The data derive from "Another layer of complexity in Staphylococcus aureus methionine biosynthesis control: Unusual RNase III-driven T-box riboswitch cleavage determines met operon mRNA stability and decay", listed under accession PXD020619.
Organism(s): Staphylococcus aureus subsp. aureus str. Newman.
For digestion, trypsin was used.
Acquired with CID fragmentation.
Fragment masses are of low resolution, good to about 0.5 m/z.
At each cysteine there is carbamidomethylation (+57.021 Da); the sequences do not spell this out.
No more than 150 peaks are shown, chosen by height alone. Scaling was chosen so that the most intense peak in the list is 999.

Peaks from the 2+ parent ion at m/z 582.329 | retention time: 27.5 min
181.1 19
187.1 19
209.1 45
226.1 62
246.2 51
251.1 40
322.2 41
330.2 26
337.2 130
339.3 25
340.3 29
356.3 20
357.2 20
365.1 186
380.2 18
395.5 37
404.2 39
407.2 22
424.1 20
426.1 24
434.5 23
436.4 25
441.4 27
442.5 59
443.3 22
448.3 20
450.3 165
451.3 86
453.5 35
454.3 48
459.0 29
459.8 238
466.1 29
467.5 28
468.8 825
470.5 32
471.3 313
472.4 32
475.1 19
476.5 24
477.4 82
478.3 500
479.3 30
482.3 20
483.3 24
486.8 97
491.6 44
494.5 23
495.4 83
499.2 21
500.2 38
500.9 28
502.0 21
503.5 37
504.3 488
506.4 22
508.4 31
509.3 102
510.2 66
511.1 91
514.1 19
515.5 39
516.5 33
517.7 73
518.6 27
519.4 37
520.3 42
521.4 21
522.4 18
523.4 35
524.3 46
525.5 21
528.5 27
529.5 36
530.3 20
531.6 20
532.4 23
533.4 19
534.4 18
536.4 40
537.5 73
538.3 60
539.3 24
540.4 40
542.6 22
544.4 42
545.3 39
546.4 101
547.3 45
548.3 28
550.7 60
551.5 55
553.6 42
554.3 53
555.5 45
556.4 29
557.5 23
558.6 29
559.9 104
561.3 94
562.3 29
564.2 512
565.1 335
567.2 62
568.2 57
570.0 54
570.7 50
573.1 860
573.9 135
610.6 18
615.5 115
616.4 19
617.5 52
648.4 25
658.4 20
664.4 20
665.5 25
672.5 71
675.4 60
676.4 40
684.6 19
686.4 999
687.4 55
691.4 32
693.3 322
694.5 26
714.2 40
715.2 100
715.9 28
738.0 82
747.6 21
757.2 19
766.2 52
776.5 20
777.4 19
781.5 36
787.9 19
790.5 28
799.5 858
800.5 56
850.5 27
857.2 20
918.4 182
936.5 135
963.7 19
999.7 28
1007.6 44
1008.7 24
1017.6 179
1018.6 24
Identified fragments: y2 (246.2) | y4 (471.3) | y6 (686.4) | y7 (799.5) | y8 (936.5) | y8^2+ (468.8) | y9 (1007.6) | y9^2+ (504.3) | b4 (365.1) | b5 (478.3) | b7 (693.3) | b8 (790.5) | b9 (918.4) | b10 (1017.6) | b10^2+ (509.3) | y3-NH3 (357.2) | y4-NH3 (454.3) | y9-H2O^2+ (495.4) | b6-H2O (561.3) | b7-H2O (675.4) | a4 (337.2) | a5 (450.3) | b9^2+ or y8-H2O^2+ (459.8) | precursor-H2O^2+ (573.1) | y4 isotope (472.4) | b5 isotope (479.3) | b6-H2O isotope (562.3) | y6 isotope (687.4) | b7 isotope (694.5) | y7 isotope (800.5) | y9 isotope (1008.7) | b10 isotope (1018.6)
Sequence: GVAHLTNPQVK [near certain, 99%]
Elemental formula: C51H86N16O15; Intensity explained: 58%; Backbone bonds with an ion: 8 of 10; Protein: Uncharacterized protein (NWMN_0860, A0A0H3K7T7); Species: Staphylococcus aureus; Observed mass: 1162.643 Da; Order taken from the database: G1-V2, T6-N7